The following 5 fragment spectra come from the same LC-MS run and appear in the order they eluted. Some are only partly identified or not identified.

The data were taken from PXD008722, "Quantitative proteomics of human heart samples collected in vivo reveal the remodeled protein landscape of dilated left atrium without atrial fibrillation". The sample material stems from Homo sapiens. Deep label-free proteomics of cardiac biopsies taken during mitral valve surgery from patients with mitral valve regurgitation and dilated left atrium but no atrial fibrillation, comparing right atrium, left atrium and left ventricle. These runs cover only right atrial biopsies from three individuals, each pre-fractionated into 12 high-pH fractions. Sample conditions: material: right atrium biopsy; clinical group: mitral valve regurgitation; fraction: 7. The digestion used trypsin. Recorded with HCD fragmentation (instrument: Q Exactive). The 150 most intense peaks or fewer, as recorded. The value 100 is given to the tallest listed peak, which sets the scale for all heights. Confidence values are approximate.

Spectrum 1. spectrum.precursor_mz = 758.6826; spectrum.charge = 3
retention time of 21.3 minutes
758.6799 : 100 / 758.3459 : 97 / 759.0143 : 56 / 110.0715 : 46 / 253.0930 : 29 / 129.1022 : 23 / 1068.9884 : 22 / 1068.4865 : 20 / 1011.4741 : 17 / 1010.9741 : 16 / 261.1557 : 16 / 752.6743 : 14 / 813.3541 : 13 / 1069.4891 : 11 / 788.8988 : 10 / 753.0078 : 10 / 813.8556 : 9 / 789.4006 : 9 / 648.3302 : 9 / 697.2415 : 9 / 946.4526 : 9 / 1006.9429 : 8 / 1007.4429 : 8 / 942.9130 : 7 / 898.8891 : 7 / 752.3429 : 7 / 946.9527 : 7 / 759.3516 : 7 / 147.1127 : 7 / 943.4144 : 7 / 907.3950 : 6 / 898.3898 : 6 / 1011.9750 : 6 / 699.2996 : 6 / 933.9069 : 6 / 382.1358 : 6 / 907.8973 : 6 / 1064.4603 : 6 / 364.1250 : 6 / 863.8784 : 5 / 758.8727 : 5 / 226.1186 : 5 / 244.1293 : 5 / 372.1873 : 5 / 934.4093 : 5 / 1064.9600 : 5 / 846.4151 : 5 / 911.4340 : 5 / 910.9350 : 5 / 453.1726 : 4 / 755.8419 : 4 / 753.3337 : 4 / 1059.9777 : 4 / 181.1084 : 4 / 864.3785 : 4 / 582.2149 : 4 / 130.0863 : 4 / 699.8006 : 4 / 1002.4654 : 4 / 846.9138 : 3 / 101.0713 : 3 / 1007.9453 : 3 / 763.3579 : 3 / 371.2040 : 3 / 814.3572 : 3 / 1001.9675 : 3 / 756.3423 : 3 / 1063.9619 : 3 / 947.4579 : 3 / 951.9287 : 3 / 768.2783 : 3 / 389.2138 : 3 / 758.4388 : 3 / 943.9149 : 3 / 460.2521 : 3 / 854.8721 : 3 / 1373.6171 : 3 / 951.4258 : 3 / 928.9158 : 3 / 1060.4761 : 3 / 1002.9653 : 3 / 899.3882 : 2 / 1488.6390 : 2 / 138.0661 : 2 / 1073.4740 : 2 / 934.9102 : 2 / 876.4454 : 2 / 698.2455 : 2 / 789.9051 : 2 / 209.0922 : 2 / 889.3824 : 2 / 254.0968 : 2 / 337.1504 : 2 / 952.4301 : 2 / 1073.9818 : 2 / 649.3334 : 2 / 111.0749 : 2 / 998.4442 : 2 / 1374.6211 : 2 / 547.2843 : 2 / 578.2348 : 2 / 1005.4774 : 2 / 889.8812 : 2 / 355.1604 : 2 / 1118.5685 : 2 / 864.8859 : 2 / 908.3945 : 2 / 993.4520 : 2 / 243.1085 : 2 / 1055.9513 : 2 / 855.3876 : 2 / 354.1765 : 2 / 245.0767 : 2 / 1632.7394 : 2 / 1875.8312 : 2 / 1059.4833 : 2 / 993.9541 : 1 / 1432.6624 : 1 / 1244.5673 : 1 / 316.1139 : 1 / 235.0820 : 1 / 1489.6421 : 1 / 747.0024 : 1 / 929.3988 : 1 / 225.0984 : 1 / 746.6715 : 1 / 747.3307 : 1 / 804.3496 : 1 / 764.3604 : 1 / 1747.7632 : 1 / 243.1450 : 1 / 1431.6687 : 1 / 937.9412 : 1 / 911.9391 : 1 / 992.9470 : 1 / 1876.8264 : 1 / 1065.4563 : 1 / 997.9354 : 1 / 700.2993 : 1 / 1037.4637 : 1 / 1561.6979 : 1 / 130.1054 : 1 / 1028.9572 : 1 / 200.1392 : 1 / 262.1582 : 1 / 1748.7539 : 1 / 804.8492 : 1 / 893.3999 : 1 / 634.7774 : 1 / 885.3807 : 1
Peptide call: HDEAEDASSGRLEIDTSAQNK selected as M+1
Conf.: 0.99
Matched intensity: 90%
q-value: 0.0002
Taxon: Homo sapiens
Residues the ladder does not order: S8-R11
Ion assignments: 101.0713 Imm-Q, 110.0715 Imm-H, 111.0749 Imm-H+i, 129.1022 y(1)-H2O, 130.0863 y(1)-NH3, 130.1054 y(1)-H2O+i, 147.1127 y(1), 225.0984 a(2), 235.0820 b(2)-H2O, 243.1085 QN internal, 243.1450 y(2)-H2O, 244.1293 y(2)-NH3, 245.0767 DE internal, 253.0930 b(2), 254.0968 b(2)+i, 261.1557 y(2), 262.1582 y(2)+i, 316.1139 DEA internal, 364.1250 b(3)-H2O, 371.2040 y(3)-H2O, 372.1873 y(3)-NH3, 382.1358 b(3), 389.2138 y(3), 453.1726 b(4), 460.2521 y(4), 547.2843 y(5), 578.2348 b(11)(2+), 582.2149 b(5), 634.7774 b(12)(2+), 648.3302 y(6), 649.3334 y(6)+i, 697.2415 b(6), 698.2455 b(6)+i, 699.2996 b(13)(2+), 699.8006 b(13)(2+)+i, 700.2993 b(13)(2+)+2i, 752.3429 precursor-H2O(3+), 752.6743 precursor-NH3(3+), 753.0078 precursor-NH3(3+)+i, 755.8419 b(14)(2+), 756.3423 b(14)(2+)+i, 758.3459 precursor(3+), 758.6799 precursor(3+)+i, 759.0143 precursor(3+)+2i, 759.3516 precursor(3+)+3i, 763.3579 y(7), 764.3604 y(7)+i, 768.2783 b(7), 788.8988 y(15)(2+), 789.4006 y(15)(2+)+i, 789.9051 y(15)(2+)+2i, 804.3496 b(15)-H2O(2+), 804.8492 b(15)-H2O(2+)+i, 813.3541 b(15)(2+), 813.8556 b(15)(2+)+i, 814.3572 b(15)(2+)+2i, 846.4151 y(16)(2+), 846.9138 y(16)(2+)+i, 854.8721 b(16)-H2O(2+), 863.8784 b(16)(2+), 864.3785 b(16)(2+)+i, 864.8859 b(16)(2+)+2i, 876.4454 y(8), 898.3898 b(17)-H2O(2+), 898.8891 b(17)-H2O(2+)+i, 899.3882 b(17)-H2O(2+)+2i, 907.3950 b(17)(2+), 907.8973 b(17)(2+)+i, 908.3945 b(17)(2+)+2i, 910.9350 y(17)(2+), 911.4340 y(17)(2+)+i, 911.9391 y(17)(2+)+2i, 933.9069 b(18)-H2O(2+), 934.4093 b(18)-H2O(2+)+i, 934.9102 b(18)-H2O(2+)+2i, 937.9412 y(18)-NH3(2+), 942.9130 b(18)(2+), 943.4144 b(18)(2+)+i, 943.9149 b(18)(2+)+2i, 946.4526 y(18)(2+), 946.9527 y(18)(2+)+i, 947.4579 y(18)(2+)+2i, 997.9354 b(19)-H2O(2+), 998.4442 b(19)-H2O(2+)+i, 1001.9675 y(19)-H2O(2+), 1002.4654 y(19)-H2O(2+)+i, 1002.9653 y(19)-H2O(2+)+2i, 1005.4774 y(9), 1006.9429 b(19)(2+), 1007.4429 b(19)(2+)+i, 1007.9453 b(19)(2+)+2i, 1010.9741 y(19)(2+), 1011.4741 y(19)(2+)+i, 1011.9750 y(19)(2+)+2i, 1059.4833 y(20)-H2O(2+), 1059.9777 y(20)-NH3(2+), 1060.4761 y(20)-NH3(2+)+i, 1063.9619 b(20)(2+), 1064.4603 b(20)(2+)+i, 1064.9600 b(20)(2+)+2i, 1065.4563 b(20)(2+)+3i, 1068.4865 y(20)(2+), 1068.9884 y(20)(2+)+i, 1069.4891 y(20)(2+)+2i, 1118.5685 y(10)

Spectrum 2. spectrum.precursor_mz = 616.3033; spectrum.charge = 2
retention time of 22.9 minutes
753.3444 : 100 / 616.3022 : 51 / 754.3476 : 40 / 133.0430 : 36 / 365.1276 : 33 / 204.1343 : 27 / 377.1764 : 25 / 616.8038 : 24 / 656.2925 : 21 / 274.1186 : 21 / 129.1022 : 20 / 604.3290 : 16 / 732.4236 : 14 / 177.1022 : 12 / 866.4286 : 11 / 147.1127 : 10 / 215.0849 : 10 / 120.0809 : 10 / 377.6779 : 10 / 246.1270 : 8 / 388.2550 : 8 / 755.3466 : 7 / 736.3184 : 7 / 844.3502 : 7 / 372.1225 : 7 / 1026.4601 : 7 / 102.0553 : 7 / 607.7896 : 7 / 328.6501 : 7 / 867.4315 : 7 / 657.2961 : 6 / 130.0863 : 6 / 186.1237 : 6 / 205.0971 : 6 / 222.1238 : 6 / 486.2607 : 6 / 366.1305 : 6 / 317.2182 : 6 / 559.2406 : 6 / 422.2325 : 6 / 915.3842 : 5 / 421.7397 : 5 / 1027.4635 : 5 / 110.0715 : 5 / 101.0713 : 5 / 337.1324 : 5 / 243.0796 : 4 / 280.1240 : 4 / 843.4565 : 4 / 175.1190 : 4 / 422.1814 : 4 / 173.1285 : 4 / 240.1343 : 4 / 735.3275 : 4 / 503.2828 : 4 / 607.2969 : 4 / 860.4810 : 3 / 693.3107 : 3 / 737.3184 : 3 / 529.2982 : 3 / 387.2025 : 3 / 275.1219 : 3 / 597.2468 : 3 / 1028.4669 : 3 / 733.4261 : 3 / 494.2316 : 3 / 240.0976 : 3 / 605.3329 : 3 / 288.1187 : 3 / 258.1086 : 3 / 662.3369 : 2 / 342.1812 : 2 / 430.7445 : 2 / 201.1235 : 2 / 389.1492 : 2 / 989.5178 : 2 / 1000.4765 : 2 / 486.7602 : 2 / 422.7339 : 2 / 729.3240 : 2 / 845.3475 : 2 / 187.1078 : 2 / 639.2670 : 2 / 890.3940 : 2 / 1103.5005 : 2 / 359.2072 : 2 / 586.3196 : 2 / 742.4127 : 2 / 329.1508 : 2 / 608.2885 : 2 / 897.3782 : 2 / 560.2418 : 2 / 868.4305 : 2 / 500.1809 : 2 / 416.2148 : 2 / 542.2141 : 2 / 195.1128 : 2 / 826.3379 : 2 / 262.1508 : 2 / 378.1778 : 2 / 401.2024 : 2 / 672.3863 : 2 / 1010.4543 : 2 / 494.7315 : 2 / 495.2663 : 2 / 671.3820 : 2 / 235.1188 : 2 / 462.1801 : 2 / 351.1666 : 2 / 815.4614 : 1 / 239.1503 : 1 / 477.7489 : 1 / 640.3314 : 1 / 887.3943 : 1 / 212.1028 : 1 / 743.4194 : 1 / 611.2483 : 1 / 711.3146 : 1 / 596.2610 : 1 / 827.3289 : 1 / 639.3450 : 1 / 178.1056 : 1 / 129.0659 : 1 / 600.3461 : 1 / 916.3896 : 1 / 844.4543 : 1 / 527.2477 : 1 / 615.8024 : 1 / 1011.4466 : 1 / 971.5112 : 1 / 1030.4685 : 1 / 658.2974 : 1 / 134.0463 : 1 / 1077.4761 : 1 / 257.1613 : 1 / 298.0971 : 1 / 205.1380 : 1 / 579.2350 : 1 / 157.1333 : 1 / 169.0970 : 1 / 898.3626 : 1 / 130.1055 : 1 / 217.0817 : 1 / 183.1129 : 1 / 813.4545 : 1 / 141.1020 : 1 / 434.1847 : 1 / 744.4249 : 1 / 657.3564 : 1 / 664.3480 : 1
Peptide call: C[+39.9949]VEQKTDALGK
Conf.: 0.75
Ion assignments: 101.0713 Imm-Q, 102.0553 Imm-E, 129.1022 y(1)-H2O, 130.0863 y(1)-NH3, 130.1055 y(1)-H2O+i, 147.1127 y(1), 186.1237 y(2)-H2O, 187.1078 y(2)-NH3, 204.1343 y(2), 205.1380 y(2)+i, 215.0849 a(2), 243.0796 b(2), 288.1187 TDA internal, 317.2182 y(3), 372.1225 b(3), 388.2550 y(4), 401.2024 TDAL internal, 416.2148 KTDA internal, 421.7397 y(8)-H2O(2+), 422.2325 y(8)-NH3(2+), 422.7339 y(8)-NH3(2+)+i, 430.7445 y(8)(2+), 486.2607 y(5)-NH3, 495.2663 y(9)(2+), 500.1809 b(4), 503.2828 y(5), 586.3196 y(6)-H2O, 604.3290 y(6), 605.3329 y(6)+i, 607.2969 precursor-H2O(2+), 607.7896 precursor-NH3(2+), 608.2885 precursor-NH3(2+)+i, 611.2483 b(5)-NH3, 616.3022 precursor(2+), 616.8038 precursor(2+)+i, 711.3146 b(6)-H2O, 729.3240 b(6), 732.4236 y(7), 733.4261 y(7)+i, 826.3379 b(7)-H2O, 827.3289 b(7)-NH3, 843.4565 y(8)-NH3, 844.3502 b(7), 844.4543 y(8)-NH3+i, 845.3475 b(7)+i, 860.4810 y(8), 887.3943 a(8), 897.3782 b(8)-H2O, 898.3626 b(8)-NH3, 915.3842 b(8), 916.3896 b(8)+i, 971.5112 y(9)-H2O, 989.5178 y(9), 1010.4543 b(9)-H2O

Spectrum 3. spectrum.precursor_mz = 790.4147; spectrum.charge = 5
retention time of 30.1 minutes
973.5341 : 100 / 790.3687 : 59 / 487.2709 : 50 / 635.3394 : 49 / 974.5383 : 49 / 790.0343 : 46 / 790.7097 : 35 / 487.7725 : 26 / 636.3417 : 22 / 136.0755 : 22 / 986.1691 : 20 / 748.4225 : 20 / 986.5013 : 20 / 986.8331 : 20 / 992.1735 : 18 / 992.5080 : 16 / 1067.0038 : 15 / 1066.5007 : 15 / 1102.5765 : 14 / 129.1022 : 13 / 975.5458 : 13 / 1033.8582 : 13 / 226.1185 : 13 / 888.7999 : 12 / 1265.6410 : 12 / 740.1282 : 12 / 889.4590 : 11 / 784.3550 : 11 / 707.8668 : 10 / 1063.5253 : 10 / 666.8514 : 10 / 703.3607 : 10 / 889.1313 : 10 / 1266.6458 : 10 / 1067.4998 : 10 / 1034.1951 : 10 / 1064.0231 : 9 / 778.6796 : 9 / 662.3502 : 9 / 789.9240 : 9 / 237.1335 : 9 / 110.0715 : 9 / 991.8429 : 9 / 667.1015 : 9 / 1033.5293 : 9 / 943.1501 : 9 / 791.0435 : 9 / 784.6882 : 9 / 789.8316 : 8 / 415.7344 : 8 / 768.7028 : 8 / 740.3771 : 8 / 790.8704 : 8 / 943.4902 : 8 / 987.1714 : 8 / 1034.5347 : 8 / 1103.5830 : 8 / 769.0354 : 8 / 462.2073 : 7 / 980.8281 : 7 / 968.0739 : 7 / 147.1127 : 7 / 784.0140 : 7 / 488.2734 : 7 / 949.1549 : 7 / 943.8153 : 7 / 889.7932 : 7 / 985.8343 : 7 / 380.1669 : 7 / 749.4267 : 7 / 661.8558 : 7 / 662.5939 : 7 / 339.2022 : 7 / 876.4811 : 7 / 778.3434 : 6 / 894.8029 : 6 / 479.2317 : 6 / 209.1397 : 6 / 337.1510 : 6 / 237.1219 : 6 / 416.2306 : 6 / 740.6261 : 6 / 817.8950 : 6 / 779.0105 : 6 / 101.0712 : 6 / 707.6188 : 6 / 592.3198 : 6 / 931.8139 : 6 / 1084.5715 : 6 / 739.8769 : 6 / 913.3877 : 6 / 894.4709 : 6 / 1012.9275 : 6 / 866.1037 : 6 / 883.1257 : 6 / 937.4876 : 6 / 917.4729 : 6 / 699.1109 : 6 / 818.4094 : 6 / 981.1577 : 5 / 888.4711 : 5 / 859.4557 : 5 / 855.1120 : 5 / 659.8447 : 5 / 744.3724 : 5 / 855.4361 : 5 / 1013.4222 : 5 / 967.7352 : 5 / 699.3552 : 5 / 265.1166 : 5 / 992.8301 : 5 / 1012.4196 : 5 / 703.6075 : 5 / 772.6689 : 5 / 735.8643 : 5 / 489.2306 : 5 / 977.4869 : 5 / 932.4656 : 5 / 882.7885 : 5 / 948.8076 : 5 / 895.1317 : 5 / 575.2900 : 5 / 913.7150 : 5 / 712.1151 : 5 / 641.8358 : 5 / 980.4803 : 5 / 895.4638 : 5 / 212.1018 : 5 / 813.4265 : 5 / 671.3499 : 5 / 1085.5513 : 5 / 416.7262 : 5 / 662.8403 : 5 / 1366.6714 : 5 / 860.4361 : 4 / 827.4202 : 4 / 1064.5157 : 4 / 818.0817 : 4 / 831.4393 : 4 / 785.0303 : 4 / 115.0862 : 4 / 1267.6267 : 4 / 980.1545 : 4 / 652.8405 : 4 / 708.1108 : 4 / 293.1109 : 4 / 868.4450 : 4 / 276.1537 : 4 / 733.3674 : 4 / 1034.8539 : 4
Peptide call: QNHVLKQPAVSHPGHRPDKEPNLTYEPQLPYVEK selected as M+2
Conf.: 0.90
Matched intensity: 46%
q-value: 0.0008
Taxon: Homo sapiens
Residues the ladder does not order: Q1-H3, K6-Q7, P8-T24, P30-V32
Ion assignments: 101.0712 a(1), 110.0715 Imm-H, 129.1022 y(1)-H2O, 136.0755 Imm-Y, 147.1127 y(1), 209.1397 HV-CO internal, 212.1018 PN internal, 226.1185 QP internal, 237.1219 TY-CO internal, 237.1335 HV internal, 265.1166 TY internal, 276.1537 y(2), 293.1109 YE internal, 339.2022 PQL internal, 380.1669 b(3), 415.7344 b(7)-H2O(2+), 416.2306 b(7)-NH3(2+), 462.2073 b(4)-NH3, 479.2317 b(4), 487.2709 y(8)(2+), 487.7725 y(8)(2+)+i, 488.2734 y(8)(2+)+2i, 489.2306 PYVE internal, 575.2900 b(5)-NH3, 592.3198 b(5), 635.3394 y(5), 636.3417 y(5)+i, 661.8558 b(12)-NH3(2+), 748.4225 y(6), 749.4267 y(6)+i, 831.4393 b(7)-NH3, 859.4557 y(7)-NH3, 876.4811 y(7), 894.4709 b(24)(3+), 894.8029 b(24)(3+)+i, 895.1317 b(24)(3+)+2i, 895.4638 b(24)(3+)+3i, 973.5341 y(8), 974.5383 y(8)+i, 975.5458 y(8)+2i, 991.8429 b(26)(3+), 992.1735 b(26)(3+)+i, 992.5080 b(26)(3+)+2i, 1033.5293 y(27)(3+), 1033.8582 y(27)(3+)+i, 1034.1951 y(27)(3+)+2i, 1034.5347 y(27)(3+)+3i, 1084.5715 y(9)-H2O, 1085.5513 y(9)-NH3, 1102.5765 y(9), 1103.5830 y(9)+i, 1265.6410 y(10), 1266.6458 y(10)+i

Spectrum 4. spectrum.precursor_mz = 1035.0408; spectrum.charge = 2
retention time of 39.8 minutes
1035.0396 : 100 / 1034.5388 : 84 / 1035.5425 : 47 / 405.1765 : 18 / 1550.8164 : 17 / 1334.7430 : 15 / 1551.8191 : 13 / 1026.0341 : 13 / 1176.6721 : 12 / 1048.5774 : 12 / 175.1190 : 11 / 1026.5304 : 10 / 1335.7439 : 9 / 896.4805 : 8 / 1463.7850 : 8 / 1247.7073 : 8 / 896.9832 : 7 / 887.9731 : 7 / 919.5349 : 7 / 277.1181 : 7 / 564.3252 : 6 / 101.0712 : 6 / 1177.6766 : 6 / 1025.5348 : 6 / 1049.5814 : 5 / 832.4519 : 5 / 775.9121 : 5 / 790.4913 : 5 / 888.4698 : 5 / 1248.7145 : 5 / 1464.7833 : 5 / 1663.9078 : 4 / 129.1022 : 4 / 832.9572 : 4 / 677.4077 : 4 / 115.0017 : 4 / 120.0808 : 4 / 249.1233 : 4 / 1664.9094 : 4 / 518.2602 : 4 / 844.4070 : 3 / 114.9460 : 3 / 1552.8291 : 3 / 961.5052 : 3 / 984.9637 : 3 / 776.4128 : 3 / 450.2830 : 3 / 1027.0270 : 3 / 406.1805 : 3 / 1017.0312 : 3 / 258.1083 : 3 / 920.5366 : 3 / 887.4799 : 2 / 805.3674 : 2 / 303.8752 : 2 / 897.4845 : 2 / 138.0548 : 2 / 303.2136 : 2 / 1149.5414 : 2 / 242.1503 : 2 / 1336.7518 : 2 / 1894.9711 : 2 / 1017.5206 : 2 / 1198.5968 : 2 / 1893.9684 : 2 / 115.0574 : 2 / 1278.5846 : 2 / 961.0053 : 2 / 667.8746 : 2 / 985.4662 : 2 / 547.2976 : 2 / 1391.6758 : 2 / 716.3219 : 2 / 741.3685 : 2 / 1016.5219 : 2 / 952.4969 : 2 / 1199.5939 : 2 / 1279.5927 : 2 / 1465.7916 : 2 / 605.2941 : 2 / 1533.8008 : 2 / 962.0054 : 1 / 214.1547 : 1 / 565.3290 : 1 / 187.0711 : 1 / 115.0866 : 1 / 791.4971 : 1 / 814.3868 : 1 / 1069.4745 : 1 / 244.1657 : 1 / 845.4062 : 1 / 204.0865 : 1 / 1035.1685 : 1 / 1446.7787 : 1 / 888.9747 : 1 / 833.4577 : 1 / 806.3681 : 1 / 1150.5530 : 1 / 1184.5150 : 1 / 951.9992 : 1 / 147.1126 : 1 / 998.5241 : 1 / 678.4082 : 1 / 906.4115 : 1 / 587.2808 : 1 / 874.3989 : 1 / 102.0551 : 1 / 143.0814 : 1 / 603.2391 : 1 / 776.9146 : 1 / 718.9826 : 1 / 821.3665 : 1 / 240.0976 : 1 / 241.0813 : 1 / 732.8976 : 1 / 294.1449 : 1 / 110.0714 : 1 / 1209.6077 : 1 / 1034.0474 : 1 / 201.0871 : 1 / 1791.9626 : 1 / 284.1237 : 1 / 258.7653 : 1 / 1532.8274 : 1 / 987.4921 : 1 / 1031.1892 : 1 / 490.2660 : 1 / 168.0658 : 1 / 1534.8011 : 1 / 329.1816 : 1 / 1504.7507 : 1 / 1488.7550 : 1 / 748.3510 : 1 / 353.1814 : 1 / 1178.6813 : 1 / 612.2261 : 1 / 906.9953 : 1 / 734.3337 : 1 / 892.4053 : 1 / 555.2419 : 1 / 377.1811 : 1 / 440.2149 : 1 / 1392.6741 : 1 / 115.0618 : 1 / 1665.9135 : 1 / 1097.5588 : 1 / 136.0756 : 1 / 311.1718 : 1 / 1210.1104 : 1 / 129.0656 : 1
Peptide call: FEQLSESAKEELINFKR selected as M+1
Conf.: 0.99
Matched intensity: 89%
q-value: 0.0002
Taxon: Homo sapiens
Residues the ladder does not order: none
Ion assignments: 101.0712 Imm-Q, 102.0551 Imm-E, 120.0808 Imm-F, 175.1190 y(1), 214.1547 QL-CO internal, 240.0976 EQ-H2O internal, 242.1503 QL internal, 249.1233 a(2), 258.1083 EQ internal, 277.1181 b(2), 303.2136 y(2), 311.1718 QLS-H2O internal, 329.1816 QLS internal, 377.1811 a(3), 405.1765 b(3), 406.1805 b(3)+i, 450.2830 y(3), 490.2660 a(4), 518.2602 b(4), 547.2976 y(4)-NH3, 564.3252 y(4), 565.3290 y(4)+i, 587.2808 b(5)-H2O, 605.2941 b(5), 667.8746 y(11)(2+), 677.4077 y(5), 678.4082 y(5)+i, 716.3219 b(6)-H2O, 734.3337 b(6), 775.9121 y(13)(2+), 776.4128 y(13)(2+)+i, 776.9146 y(13)(2+)+2i, 790.4913 y(6), 791.4971 y(6)+i, 821.3665 b(7), 832.4519 y(14)(2+), 832.9572 y(14)(2+)+i, 833.4577 y(14)(2+)+2i, 874.3989 b(8)-H2O, 887.4799 y(15)-H2O(2+), 887.9731 y(15)-NH3(2+), 888.4698 y(15)-NH3(2+)+i, 888.9747 y(15)-NH3(2+)+2i, 892.4053 b(8), 896.4805 y(15)(2+), 896.9832 y(15)(2+)+i, 897.4845 y(15)(2+)+2i, 919.5349 y(7), 920.5366 y(7)+i, 951.9992 y(16)-H2O(2+), 952.4969 y(16)-NH3(2+), 961.0053 y(16)(2+), 961.5052 y(16)(2+)+i, 962.0054 y(16)(2+)+2i, 1025.5348 precursor-H2O(2+), 1026.0341 precursor-NH3(2+), 1026.5304 precursor-NH3(2+)+i, 1027.0270 precursor-NH3(2+)+2i, 1034.5388 precursor(2+), 1035.0396 precursor(2+)+i, 1035.5425 precursor(2+)+2i, 1048.5774 y(8), 1049.5814 y(8)+i, 1149.5414 b(10), 1150.5530 b(10)+i, 1176.6721 y(9), 1177.6766 y(9)+i, 1178.6813 y(9)+2i, 1247.7073 y(10), 1248.7145 y(10)+i, 1278.5846 b(11), 1279.5927 b(11)+i, 1334.7430 y(11), 1335.7439 y(11)+i, 1336.7518 y(11)+2i, 1391.6758 b(12), 1392.6741 b(12)+i, 1463.7850 y(12), 1464.7833 y(12)+i, 1465.7916 y(12)+2i, 1504.7507 b(13), 1533.8008 y(13)-NH3, 1534.8011 y(13)-NH3+i, 1550.8164 y(13), 1551.8191 y(13)+i, 1552.8291 y(13)+2i, 1663.9078 y(14), 1664.9094 y(14)+i, 1665.9135 y(14)+2i, 1791.9626 y(15), 1893.9684 b(16), 1894.9711 b(16)+i

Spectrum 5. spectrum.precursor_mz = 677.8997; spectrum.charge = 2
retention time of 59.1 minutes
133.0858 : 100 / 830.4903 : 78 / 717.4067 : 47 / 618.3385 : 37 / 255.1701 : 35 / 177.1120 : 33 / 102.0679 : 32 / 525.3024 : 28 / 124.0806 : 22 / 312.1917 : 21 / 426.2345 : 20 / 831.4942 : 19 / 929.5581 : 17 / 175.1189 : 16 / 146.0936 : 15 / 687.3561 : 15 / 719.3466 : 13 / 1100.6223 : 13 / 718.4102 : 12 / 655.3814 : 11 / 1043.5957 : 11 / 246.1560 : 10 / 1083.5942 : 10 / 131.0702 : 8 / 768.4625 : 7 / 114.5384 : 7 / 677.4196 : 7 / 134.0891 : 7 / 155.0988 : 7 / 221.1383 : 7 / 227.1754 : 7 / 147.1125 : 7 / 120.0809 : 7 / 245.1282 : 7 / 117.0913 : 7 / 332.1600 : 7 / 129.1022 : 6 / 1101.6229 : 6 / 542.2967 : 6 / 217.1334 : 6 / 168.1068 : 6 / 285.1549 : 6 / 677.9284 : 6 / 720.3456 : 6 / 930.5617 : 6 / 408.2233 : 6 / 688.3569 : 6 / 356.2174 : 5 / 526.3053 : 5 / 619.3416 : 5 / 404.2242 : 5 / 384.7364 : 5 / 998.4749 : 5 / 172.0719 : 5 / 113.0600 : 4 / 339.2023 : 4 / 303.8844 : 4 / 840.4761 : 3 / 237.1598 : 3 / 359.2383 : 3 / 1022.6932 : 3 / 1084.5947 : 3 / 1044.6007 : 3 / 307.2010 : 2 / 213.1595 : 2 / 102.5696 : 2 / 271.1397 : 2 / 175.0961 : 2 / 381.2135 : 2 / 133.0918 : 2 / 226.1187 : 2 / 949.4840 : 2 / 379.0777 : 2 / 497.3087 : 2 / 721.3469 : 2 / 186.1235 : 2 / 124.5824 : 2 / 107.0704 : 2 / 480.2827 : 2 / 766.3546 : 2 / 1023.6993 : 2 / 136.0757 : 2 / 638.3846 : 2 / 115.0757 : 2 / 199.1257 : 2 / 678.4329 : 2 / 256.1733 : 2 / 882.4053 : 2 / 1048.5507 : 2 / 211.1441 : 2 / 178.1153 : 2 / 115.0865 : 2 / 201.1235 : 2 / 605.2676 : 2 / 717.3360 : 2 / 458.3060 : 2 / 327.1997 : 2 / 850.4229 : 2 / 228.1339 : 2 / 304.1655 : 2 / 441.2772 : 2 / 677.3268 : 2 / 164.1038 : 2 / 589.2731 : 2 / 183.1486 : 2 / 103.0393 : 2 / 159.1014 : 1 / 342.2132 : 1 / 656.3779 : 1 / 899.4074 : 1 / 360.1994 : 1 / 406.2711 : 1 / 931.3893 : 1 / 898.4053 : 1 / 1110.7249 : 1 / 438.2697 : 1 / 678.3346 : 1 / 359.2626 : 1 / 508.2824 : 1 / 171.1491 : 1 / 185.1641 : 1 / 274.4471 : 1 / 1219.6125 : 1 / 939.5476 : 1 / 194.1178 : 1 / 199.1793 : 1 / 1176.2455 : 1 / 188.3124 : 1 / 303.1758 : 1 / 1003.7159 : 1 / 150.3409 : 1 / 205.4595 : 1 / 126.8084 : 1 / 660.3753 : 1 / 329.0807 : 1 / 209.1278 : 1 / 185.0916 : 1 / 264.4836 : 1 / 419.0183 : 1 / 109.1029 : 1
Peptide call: [+27.9949]-LLGNVLVC[+57.0215]VLAR
Conf.: 0.80
Ion assignments: 172.0719 GN internal, 175.1189 y(1), 185.1641 VL-CO internal, 213.1595 VL internal, 227.1754 a(2), 237.1598 b(2)-H2O, 246.1560 y(2), 255.1701 b(2), 256.1733 b(2)+i, 271.1397 GNV internal, 285.1549 LGN internal, 312.1917 b(3), 327.1997 NVL internal, 342.2132 y(3)-NH3, 359.2383 y(3), 408.2233 b(4)-H2O, 426.2345 b(4), 441.2772 y(4)-NH3, 458.3060 y(4), 497.3087 a(5), 525.3024 b(5), 526.3053 b(5)+i, 542.2967 y(10)-NH3(2+), 618.3385 y(5), 619.3416 y(5)+i, 638.3846 b(6), 717.4067 y(6), 718.4102 y(6)+i, 830.4903 y(7), 831.4942 y(7)+i, 929.5581 y(8), 930.5617 y(8)+i, 1043.5957 y(9), 1044.6007 y(9)+i, 1083.5942 y(10)-NH3, 1084.5947 y(10)-NH3+i, 1100.6223 y(10), 1101.6229 y(10)+i